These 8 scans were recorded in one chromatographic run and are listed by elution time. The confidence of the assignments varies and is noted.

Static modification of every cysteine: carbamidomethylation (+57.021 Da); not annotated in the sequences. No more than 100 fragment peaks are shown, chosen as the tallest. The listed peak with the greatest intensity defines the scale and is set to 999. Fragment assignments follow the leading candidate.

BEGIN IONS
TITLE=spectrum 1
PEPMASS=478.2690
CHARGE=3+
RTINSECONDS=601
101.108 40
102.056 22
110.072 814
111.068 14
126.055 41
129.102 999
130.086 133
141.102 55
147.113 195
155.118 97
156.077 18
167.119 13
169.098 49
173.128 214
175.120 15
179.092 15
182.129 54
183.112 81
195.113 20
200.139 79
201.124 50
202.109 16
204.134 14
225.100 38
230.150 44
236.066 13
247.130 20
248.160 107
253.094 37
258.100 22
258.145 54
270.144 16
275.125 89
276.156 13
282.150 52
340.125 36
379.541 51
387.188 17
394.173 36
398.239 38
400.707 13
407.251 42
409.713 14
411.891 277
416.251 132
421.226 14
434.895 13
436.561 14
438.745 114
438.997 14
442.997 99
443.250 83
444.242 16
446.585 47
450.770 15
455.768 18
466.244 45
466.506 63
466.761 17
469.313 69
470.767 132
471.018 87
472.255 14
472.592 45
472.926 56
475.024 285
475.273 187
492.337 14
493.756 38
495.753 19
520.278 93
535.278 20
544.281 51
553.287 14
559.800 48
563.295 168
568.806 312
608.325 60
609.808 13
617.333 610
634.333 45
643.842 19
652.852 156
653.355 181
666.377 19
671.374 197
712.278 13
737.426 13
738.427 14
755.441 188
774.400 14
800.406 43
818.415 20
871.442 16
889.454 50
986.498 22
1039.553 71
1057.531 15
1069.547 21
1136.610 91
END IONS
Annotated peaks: y1 at 147.113, y2 at 248.160, y4 at 416.251, y7 at 671.374, y10 at 1039.553, y10++ at 520.278, y11 at 1136.610, y11++ at 568.806, y11+++ at 379.541, y12++ at 617.333, y12+++ at 411.891, y13++ at 652.852, b2 at 200.139, b13++ at 643.842, y1-H2O at 129.102, y1-NH3 at 130.086, y2-H2O at 230.150, y4-H2O at 398.239, y7-H2O at 653.355, y11-H2O++ at 559.800, y12-H2O++ at 608.325, b2-H2O at 182.129, b2-NH3 at 183.112, a1 at 101.108, precursor-NH3+++ at 472.592, int(TPA) at 270.144, int(PPRD) at 466.244, int(PPPRD) at 563.295, precursor-NH3+++ isotope at 472.926
Sequence: KAPPPRDPGTPATK
Confidence: secure
Error: +1.2 ppm | Explained intensity: 53% | Protein: Ubiquitin carboxyl-terminal hydrolase 42 (USP42, Q9H9J4) | Organism: Homo sapiens | Observed mass: 1431.785 Da

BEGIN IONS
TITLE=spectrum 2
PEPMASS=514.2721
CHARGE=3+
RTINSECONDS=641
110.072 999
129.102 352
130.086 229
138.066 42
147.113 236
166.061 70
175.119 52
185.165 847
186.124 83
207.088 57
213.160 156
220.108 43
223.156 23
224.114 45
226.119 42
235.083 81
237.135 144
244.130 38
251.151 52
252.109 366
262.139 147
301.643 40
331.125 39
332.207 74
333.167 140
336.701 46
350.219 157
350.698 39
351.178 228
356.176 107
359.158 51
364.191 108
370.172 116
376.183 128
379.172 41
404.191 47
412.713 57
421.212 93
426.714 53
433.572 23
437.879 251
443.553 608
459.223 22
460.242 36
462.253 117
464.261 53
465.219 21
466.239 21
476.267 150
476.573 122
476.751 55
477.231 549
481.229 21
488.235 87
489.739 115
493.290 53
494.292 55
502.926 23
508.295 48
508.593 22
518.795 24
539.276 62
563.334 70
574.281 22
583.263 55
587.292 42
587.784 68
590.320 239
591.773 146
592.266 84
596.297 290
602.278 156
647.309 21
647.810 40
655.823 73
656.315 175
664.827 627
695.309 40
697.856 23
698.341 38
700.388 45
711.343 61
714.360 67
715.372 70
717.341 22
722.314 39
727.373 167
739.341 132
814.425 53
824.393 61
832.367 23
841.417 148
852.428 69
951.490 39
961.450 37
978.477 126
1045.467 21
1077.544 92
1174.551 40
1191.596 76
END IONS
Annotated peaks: y1 at 147.113, y2 at 262.139, y3 at 376.183, y4 at 477.231, y5 at 590.320, y6 at 727.373, y6++ at 364.191, y7 at 841.417, y7++ at 421.212, y8 at 978.477, y8++ at 489.739, y9 at 1077.544, y9++ at 539.276, y10 at 1191.596, y10++ at 596.297, y11++ at 664.827, y11+++ at 443.553, y12++ at 714.360, y12+++ at 476.573, b2 at 213.160, b3 at 350.219, b4 at 464.261, b5 at 563.334, b6 at 700.388, b6++ at 350.698, b7 at 814.425, b8 at 951.490, b12++ at 697.856, y1-H2O at 129.102, y1-NH3 at 130.086, y2-H2O at 244.130, y3-NH3 at 359.158, y4-H2O at 459.223, y7-NH3 at 824.393, y8-NH3 at 961.450, y8-NH3++ at 481.229, y10-NH3 at 1174.551, y10-H2O++ at 587.292, y10-NH3++ at 587.784, y11-H2O++ at 655.823, y11-NH3++ at 656.315, b3-H2O at 332.207, a2 at 185.165, precursor-NH3+++ at 508.593, int(HI-CO) at 223.156, int(HN-CO) at 224.114, int(VH) at 237.135, int(HI) at 251.151, int(HN) at 252.109, int(TND) at 331.125, int(VHN) at 351.178, int(NVHN) at 465.219, int(NHIT) at 466.239, int(HNVH) at 488.235, immonium H at 110.072
Sequence: LVHNVHNHITNDK
Confidence: secure
Error: +2.5 ppm | Explained intensity: 75% | Protein: Uncharacterized protein C14orf93 (C14orf93, Q9H972) | Organism: Homo sapiens | Observed mass: 1539.794 Da

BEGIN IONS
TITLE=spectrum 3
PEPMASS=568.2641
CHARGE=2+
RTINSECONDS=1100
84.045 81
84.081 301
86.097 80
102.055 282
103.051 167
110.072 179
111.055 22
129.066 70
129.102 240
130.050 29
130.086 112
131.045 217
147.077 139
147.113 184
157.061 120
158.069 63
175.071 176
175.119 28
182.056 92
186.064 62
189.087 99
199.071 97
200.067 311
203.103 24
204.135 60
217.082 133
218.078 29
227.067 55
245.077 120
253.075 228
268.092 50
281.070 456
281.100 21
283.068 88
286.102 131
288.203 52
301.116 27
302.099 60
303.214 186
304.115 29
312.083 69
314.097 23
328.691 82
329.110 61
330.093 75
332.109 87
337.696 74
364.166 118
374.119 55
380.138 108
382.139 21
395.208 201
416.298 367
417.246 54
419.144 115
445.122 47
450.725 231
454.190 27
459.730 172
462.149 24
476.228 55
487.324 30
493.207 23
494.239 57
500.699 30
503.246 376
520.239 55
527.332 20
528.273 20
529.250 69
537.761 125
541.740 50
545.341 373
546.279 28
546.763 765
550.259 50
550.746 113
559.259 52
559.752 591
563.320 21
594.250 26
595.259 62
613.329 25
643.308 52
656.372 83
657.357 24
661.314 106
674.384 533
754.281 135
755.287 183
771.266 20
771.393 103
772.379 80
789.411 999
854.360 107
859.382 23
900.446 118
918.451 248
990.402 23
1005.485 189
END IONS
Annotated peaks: y1 at 147.113, y2 at 303.214, y3 at 416.298, y4 at 545.341, y5 at 674.384, y5++ at 337.696, y6 at 789.411, y6++ at 395.208, y7 at 918.451, y7++ at 459.730, y8 at 1005.485, y8++ at 503.246, b1 at 131.045, b2 at 218.078, b4 at 462.149, y1-H2O at 129.102, y1-NH3 at 130.086, y4-H2O at 527.332, y5-H2O at 656.372, y5-NH3 at 657.357, y5-H2O++ at 328.691, y6-H2O at 771.393, y6-NH3 at 772.379, y7-H2O at 900.446, y7-H2O++ at 450.725, y8-H2O++ at 494.239, b2-H2O at 200.067, b3-H2O at 329.110, a1 at 103.051, precursor-H2O++ at 559.259, precursor-NH3++ at 559.752, int(SE-CO) at 189.087, int(SE-H2O) at 199.071, int(SE) at 217.082, int(ED-H2O) at 227.067, int(ED) at 245.077, int(SED-H2O) at 314.097, int(SED) at 332.109, int(EDE) at 374.119, immonium E-H2O at 84.045, immonium K-NH3 at 84.081, immonium L/I at 86.097, immonium E at 102.055
Sequence: (carb)-SSEDEELRK
Confidence: secure
Error: -1.5 ppm | Explained intensity: 61% | Protein: Serine/threonine-protein phosphatase 1 regulatory subunit 10 (PPP1R10, Q96QC0) | Organism: Homo sapiens | Observed mass: 1134.514 Da

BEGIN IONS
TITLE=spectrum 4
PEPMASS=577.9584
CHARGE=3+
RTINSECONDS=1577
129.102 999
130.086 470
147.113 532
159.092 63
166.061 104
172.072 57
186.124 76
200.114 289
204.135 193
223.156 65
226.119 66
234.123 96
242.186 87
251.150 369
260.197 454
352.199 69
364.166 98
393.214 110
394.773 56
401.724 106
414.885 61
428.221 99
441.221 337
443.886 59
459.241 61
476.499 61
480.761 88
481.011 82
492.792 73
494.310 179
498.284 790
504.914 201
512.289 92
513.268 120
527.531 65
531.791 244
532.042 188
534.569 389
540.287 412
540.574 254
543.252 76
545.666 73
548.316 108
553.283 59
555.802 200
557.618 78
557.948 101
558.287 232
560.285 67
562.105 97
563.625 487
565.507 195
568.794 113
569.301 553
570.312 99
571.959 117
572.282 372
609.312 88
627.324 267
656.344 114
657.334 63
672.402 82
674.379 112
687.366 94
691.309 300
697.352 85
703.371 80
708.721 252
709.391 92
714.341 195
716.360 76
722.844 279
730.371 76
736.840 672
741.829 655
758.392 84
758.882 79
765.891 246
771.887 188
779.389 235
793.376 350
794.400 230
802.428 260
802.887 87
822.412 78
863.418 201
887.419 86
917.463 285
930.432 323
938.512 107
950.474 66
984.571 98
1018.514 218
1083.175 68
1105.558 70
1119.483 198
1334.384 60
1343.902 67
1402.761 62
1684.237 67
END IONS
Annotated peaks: y1 at 147.113, y2 at 260.197, y5 at 674.379, y6 at 802.428, y6++ at 401.724, y7 at 917.463, y7++ at 459.241, y8 at 1018.514, y9 at 1105.558, y9++ at 553.283, b1 at 200.114, b4 at 441.221, b5 at 540.287, b6 at 627.324, b7 at 714.341, b9 at 930.432, b13++ at 736.840, b14++ at 793.376, y1-H2O at 129.102, y1-NH3 at 130.086, y2-H2O at 242.186, y6-NH3++ at 393.214, b6-H2O at 609.312, precursor-H2O+++ at 571.959, precursor-NH3+++ at 572.282, int(QERE) at 543.252
Sequence: (carb)-RPGSVSSTDQERELK
Confidence: secure
Error: -0.8 ppm | Explained intensity: 39% | Protein: Probable E3 ubiquitin-protein ligase IRF2BPL (IRF2BPL, Q9H1B7) | Organism: Homo sapiens | Observed mass: 1730.853 Da

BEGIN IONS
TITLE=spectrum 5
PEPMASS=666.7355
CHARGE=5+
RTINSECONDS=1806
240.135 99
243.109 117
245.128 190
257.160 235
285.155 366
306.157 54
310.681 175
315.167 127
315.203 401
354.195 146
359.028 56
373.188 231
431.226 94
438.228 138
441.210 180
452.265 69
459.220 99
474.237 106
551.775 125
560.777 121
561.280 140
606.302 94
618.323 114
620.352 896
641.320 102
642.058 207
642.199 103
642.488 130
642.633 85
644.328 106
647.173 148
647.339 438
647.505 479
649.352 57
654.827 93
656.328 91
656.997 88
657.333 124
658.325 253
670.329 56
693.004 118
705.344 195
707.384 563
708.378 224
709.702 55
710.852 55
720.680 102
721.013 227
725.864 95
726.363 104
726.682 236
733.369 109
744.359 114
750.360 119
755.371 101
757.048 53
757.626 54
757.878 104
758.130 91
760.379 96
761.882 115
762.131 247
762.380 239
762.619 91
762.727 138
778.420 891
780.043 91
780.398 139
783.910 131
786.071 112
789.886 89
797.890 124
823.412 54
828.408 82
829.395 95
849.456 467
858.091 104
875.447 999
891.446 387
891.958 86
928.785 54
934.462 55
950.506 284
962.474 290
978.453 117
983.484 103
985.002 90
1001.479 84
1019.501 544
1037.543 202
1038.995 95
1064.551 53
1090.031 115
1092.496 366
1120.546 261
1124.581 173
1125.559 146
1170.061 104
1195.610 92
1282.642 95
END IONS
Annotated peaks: y3 at 315.203, y4 at 452.265, y6 at 620.352, y6++ at 310.681, y7 at 707.384, y7++ at 354.195, y8 at 778.420, y9 at 849.456, y10 at 950.506, y11 at 1037.543, y12 at 1124.581, y13 at 1195.610, y14 at 1282.642, y16++ at 725.864, y17++ at 789.886, y20++ at 985.002, y20+++ at 656.997, y22+++ at 709.702, y23+++ at 733.369, y24+++ at 762.380, y25+++ at 786.071, y28+++ at 891.446, b4 at 285.155, b7 at 657.333, y25-NH3++ at 1170.061, a4 at 257.160, int(AAP) at 240.135, int(PAH) at 306.157, int(PFQ) at 373.188, int(PFQT) at 474.237, y16++ isotope at 726.363
Sequence: AAAAPFQTSQASASAPRHQPASASSTAASPAHPAK at M+1
Confidence: probable
Explained intensity: 40% | Protein: E1A-binding protein p400 (EP400, Q96L91) | Organism: Homo sapiens | Observed mass: 3328.641 Da (M+1 peak)

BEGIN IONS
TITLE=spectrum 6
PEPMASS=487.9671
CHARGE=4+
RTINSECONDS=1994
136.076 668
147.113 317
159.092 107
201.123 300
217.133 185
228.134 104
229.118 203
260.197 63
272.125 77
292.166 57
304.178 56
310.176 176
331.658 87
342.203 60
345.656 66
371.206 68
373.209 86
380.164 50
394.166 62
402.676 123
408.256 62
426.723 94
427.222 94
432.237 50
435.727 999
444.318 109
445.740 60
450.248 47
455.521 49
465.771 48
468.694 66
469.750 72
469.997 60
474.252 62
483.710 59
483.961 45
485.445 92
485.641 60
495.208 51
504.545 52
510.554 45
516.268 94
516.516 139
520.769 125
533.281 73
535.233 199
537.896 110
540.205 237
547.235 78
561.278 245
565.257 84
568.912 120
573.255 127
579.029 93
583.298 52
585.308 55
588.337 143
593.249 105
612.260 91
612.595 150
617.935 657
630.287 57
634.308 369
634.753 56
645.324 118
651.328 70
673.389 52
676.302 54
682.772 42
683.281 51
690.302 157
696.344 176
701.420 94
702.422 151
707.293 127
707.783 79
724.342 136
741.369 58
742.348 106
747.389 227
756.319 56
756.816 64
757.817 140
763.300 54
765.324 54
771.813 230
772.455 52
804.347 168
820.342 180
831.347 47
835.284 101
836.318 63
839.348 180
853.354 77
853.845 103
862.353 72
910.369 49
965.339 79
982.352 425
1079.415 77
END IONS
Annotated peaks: y1 at 147.113, y2 at 310.176, y4 at 585.308, y5++ at 371.206, y6++ at 435.727, y8++ at 573.255, y9++ at 630.287, y12+++ at 568.912, y13+++ at 617.935, b5 at 690.302, b5++ at 345.656, b6 at 804.347, b6++ at 402.676, b8 at 1079.415, b8++ at 540.205, b10++ at 682.772, b10+++ at 455.521, b11++ at 756.319, b11+++ at 504.545, b12++ at 820.342, b12+++ at 547.235, y2-H2O at 292.166, y6-H2O++ at 426.723, b4-H2O++ at 272.125, b6-NH3++ at 394.166, a2 at 217.133, precursor-NH3++++ at 483.710, int(FR) at 304.178, int(RFQ) at 432.237, int(ERFQ) at 561.278, int(FRCE) at 593.249, immonium Y at 136.076, y6-H2O++ isotope at 427.222, precursor-NH3++++ isotope at 483.961, b11++ isotope at 756.816
Sequence: PFRCENCDERFQYK
Confidence: favoured
Alternatives: PFRCENCN(deam)ERFQYK [outside chance]
Observed mass: 1947.839 Da

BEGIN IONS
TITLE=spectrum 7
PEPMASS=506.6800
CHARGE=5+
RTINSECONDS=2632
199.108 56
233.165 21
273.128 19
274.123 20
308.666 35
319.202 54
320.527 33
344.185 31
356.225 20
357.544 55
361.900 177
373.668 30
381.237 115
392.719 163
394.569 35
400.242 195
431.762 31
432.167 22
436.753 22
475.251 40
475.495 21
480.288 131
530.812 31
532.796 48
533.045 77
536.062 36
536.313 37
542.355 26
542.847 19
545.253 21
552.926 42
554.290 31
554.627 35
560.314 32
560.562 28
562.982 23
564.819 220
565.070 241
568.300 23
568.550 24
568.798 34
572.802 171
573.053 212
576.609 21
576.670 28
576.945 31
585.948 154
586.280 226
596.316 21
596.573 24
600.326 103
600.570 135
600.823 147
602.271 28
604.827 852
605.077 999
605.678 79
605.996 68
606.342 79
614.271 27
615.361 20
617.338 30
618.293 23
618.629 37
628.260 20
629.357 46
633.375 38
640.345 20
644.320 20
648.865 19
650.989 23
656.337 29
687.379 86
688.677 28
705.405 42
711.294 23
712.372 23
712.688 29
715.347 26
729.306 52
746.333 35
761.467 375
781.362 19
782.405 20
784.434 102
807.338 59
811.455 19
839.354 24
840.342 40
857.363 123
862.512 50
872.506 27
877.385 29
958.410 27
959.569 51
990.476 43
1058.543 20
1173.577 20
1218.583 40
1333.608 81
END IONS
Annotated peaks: y9+++ at 361.900, y10+++ at 400.242, y15+++ at 576.670, y16+++ at 605.678, y17+++ at 629.357, b2 at 274.123, b4 at 545.253, b4++ at 273.128, b5 at 644.320, b6 at 715.347, b9 at 990.476, y11-NH3++ at 648.865, y12-NH3++ at 705.405
Sequence: LCDRVASSTLLDDRRNAVRALK
Confidence: probable
Error: +1.2 ppm | Explained intensity: 10% | Protein: General vesicular transport factor p115 (USO1, O60763) | Organism: Homo sapiens | Observed mass: 2528.364 Da

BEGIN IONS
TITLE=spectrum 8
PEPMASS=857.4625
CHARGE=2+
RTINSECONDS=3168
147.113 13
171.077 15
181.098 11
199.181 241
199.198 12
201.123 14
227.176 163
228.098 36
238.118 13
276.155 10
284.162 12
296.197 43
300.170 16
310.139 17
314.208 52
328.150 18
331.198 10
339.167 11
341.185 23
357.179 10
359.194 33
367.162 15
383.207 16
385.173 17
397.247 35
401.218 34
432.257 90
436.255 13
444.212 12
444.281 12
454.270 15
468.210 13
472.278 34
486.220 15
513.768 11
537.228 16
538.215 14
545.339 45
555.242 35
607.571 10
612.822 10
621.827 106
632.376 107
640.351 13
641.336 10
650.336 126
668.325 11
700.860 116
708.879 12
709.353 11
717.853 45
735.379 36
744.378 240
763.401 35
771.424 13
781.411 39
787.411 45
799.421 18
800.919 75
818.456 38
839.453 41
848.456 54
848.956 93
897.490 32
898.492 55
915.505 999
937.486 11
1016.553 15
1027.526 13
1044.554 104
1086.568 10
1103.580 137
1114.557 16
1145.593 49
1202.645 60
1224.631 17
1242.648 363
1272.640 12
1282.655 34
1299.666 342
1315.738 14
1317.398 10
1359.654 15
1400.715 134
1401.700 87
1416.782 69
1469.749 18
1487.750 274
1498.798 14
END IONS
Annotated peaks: y1 at 147.113, y2 at 276.155, y3 at 432.257, y4 at 545.339, y5 at 632.376, y6 at 818.456, y7 at 915.505, y8 at 1044.554, y9 at 1145.593, y10 at 1242.648, y10++ at 621.827, y11 at 1299.666, y11++ at 650.336, y12 at 1400.715, y12++ at 700.860, y13 at 1487.750, y13++ at 744.378, y14++ at 800.919, b2 at 227.176, b3 at 314.208, b5 at 472.278, b8 at 799.421, b12 at 1282.655, y7-H2O at 897.490, y8-NH3 at 1027.526, y8-H2O++ at 513.768, y10-H2O at 1224.631, y10-H2O++ at 612.822, y11-H2O++ at 641.336, y13-H2O at 1469.749, y13-H2O++ at 735.379, b3-H2O at 296.197, b4-H2O at 397.247, b5-H2O at 454.270, b8-H2O at 781.411, a2 at 199.181, a5 at 444.281, a8 at 771.424, precursor-H2O++ at 848.456, precursor-NH3++ at 848.956, int(LS) at 201.123, int(PTE-H2O) at 310.139, int(PTE) at 328.150, int(TGPT) at 357.179, int(LSTG) at 359.194, int(GPTE) at 385.173
Sequence: LLSTGPTEPWSIREK
Confidence: secure
Error: +0.4 ppm | Explained intensity: 80% | Protein: Bromodomain-containing protein 8 (BRD8, Q9H0E9) | Organism: Homo sapiens | Observed mass: 1712.910 Da

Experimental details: Material from Homo sapiens was analysed. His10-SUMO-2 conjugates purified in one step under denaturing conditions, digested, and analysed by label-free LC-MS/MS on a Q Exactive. Peptides were generated by digestion with trypsin. Fragmented by HCD.